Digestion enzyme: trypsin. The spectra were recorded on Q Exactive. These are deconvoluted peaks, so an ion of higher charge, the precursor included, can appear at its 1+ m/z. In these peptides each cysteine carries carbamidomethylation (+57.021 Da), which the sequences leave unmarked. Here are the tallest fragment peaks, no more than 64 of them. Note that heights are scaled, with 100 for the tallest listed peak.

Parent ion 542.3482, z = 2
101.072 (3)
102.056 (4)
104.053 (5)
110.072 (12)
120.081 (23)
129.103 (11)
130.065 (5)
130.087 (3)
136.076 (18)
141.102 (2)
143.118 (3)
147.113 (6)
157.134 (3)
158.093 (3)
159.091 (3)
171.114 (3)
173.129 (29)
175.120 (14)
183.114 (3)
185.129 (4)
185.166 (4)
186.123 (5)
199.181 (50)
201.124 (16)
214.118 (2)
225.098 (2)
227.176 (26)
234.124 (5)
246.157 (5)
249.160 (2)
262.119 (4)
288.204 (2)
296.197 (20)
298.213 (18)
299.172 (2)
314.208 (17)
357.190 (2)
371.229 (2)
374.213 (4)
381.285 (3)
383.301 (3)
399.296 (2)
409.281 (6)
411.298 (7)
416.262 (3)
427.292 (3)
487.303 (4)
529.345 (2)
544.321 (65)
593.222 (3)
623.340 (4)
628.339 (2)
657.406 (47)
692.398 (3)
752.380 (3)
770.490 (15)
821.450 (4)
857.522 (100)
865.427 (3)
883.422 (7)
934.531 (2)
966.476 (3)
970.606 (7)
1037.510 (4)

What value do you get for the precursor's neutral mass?
1082.682 Da, found by subtracting 1.00728 from the m/z and multiplying the difference by 2.

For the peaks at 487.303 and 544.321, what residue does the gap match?
Gap: 57.018 | Match: glycine (G) | Residue mass: 57.021

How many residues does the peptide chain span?
The peptide is 10 residues long.

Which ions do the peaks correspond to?
- imm. Q, 101.072
- LG-CO internal, 143.118
- y1-NH3, 158.093
- LG internal, 171.114
- LS-CO internal, 173.129
- y1, 175.120
- LS-H2O internal, 183.114
- a2, 199.181
- LS internal, 201.124
- b2, 227.176
- y2, 246.157
- b3-H2O, 296.197
- GLQ internal, 299.172
- b3, 314.208
- y3-NH3, 357.190
- SLLG internal, 371.229
- y3, 374.213
- a4, 399.296
- b4-H2O, 409.281
- b4, 427.292
- y4, 487.303
- y5, 544.321
- y6, 657.406
- y7, 770.490
- y8, 857.522
- y9, 970.606

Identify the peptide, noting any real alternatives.
LLSLLGLQAR
Chance of being right: 0.99

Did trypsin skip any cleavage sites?
No, none.